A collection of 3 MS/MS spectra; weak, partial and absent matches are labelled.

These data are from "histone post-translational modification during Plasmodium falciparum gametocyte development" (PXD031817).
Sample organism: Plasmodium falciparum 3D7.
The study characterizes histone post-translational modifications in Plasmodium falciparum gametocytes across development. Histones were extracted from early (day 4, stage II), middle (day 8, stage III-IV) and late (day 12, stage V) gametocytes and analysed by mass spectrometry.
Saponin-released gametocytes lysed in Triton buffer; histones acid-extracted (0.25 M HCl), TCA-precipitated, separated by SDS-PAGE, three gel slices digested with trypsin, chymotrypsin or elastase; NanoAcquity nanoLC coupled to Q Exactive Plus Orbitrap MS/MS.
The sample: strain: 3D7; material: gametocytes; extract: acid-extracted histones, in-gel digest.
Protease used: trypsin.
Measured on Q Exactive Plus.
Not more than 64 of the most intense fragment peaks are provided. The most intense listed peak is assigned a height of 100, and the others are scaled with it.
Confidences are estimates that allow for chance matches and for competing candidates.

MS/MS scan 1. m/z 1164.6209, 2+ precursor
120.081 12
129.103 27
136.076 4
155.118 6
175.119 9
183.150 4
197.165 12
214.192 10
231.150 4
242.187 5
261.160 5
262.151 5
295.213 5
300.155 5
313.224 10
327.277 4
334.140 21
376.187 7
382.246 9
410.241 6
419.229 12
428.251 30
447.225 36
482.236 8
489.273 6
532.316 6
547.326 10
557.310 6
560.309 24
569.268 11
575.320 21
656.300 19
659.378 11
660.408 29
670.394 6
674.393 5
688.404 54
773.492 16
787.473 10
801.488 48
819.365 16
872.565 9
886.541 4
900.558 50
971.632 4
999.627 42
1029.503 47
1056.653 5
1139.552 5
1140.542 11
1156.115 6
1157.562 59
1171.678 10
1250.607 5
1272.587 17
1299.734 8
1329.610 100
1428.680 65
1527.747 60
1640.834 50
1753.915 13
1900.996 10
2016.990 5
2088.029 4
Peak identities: 120.081 [imm F] | 136.076 [imm Y] | 175.119 [y_1+] | 214.192 [a_2+] | 242.187 [b_2+] | 261.160 [internal FI] | 262.151 [y_2+] | 295.213 [b_3-H2O+] | 300.155 [internal IAD] | 313.224 [b_3+] | 334.140 [internal ADF] | 376.187 [internal DFI] | 410.241 [b_4-H2O+] | 428.251 [b_4+] | 447.225 [internal IADF] | 482.236 [y_4+] | 489.273 [internal DFII] | 547.326 [a_5+] | 557.310 [b_5-H2O+] | 569.268 [y_5+] | 575.320 [b_5+] | 656.300 [y_6+] | 660.408 [a_6+] | 670.394 [b_6-H2O+] | 688.404 [b_6+] | 773.492 [a_7+] | 801.488 [b_7+] | 819.365 [y_7+] | 872.565 [a_8+] | 900.558 [b_8+] | 971.632 [a_9+] | 999.627 [b_9+] | 1029.503 [y_9+] | 1056.653 [b_10+] | 1139.552 [y_10-H2O+] | 1140.542 [y_10-NH3+] | 1157.562 [y_10+] | 1171.678 [b_11+] | 1272.587 [y_11+] | 1299.734 [b_12+] | 1329.610 [y_12+] | 1428.680 [y_13+] | 1527.747 [y_14+] | 1640.834 [y_15+] | 1753.915 [y_16+] | 1900.996 [y_17+]
Suggested sequence: KIADFIIVVGDQPIYSSGYSR (tentative, 50%) or KIADFLIVVGDQPIYSSGYSR (tentative, 50%)
Measured neutral mass: 2327.227 Da

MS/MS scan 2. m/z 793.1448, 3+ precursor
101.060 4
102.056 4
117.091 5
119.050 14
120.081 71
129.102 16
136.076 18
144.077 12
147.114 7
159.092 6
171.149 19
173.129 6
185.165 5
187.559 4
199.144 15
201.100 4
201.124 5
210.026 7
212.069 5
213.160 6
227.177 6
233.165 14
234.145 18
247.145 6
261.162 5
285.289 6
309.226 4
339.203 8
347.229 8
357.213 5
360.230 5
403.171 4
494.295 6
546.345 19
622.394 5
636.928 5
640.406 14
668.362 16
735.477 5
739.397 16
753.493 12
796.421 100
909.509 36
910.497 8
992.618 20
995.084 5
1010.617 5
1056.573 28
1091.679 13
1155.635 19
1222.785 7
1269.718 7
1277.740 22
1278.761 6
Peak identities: 120.081 [imm F] | 129.102 [y_1-H2O+] | 147.114 [y_1+] | 171.149 [a_2+] | 173.129 [internal LS-CO] | 185.165 [internal VI-CO] | 199.144 [b_2+] | 201.124 [internal LS] | 213.160 [internal VI] | 227.177 [internal IL] | 233.165 [internal FI-CO] | 234.145 [y_2+] | 247.145 [internal VF] | 261.162 [internal FI] | 339.203 [b_4-H2O+] | 347.229 [y_3+] | 357.213 [b_4+] | 360.230 [internal IVF] | 494.295 [y_4+] | 622.394 [b_7-H2O+] | 640.406 [b_7+] | 668.362 [y_6+] | 735.477 [b_8-H2O+] | 739.397 [y_7+] | 753.493 [b_8+] | 796.421 [y_8+] | 909.509 [y_9+] | 992.618 [b_11-H2O+] | 1010.617 [b_11+] | 1056.573 [y_10+] | 1091.679 [b_12-H2O+] | 1155.635 [y_11+] | 1222.785 [b_13+]
Suggested sequence: VVGTIGILIGSVIVFIGASSFLSK (firm, 99%)
Theoretical neutral mass: 2376.4032 Da; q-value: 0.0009; Measured neutral mass: 2376.413 Da

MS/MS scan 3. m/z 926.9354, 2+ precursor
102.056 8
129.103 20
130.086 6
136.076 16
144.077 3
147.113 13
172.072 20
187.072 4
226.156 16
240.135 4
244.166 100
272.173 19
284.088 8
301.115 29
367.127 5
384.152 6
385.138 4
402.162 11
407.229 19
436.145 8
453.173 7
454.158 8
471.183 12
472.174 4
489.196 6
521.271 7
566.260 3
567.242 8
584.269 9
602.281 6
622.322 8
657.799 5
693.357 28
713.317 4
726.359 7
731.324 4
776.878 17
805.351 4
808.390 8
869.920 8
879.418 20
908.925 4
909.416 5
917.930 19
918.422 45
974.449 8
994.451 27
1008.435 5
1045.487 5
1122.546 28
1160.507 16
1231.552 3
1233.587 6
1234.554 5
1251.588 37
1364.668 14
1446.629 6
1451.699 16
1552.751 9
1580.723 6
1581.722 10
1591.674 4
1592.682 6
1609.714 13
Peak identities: 102.056 [imm E] | 129.103 [y_1-H2O+] | 130.086 [y_1-NH3+] | 136.076 [imm Y] | 144.077 [a_2+] | 147.113 [y_1+] | 172.072 [b_2+] | 187.072 [internal GE] | 226.156 [y_2-H2O+] | 244.166 [y_2+] | 284.088 [b_3-NH3+] | 301.115 [b_3+] | 384.152 [b_4-H2O+] | 385.138 [b_4-NH3+] | 402.162 [b_4+] | 407.229 [y_3+] | 471.183 [b_5-H2O+] | 472.174 [b_5-NH3+] | 489.196 [b_5+] | 521.271 [y_4+] | 584.269 [b_6-H2O+] | 602.281 [b_6+] | 622.322 [y_5+] | 657.799 [b_13-H2O++] | 693.357 [y_6+] | 713.317 [b_7-H2O+] | 726.359 [y_13++] | 731.324 [b_7+] | 776.878 [y_14++] | 805.351 [b_15++] | 808.390 [y_7+] | 869.920 [y_16++] | 879.418 [y_8+] | 917.930 [parent-H2O++] | 918.422 [parent-NH3++] | 974.449 [b_9+] | 994.451 [y_9+] | 1045.487 [b_10+] | 1122.546 [y_10+] | 1160.507 [b_11+] | 1231.552 [b_12+] | 1233.587 [y_11-H2O+] | 1234.554 [y_11-NH3+] | 1251.588 [y_11+] | 1364.668 [y_12+] | 1446.629 [b_14+] | 1451.699 [y_13+] | 1552.751 [y_14+] | 1591.674 [b_15-H2O+] | 1592.682 [b_15-NH3+] | 1609.714 [b_15+]
Suggested sequence: NGETSIEKDADATNYPK (firm, 99%)
Theoretical neutral mass: 1851.8487 Da; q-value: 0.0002; Measured neutral mass: 1851.856 Da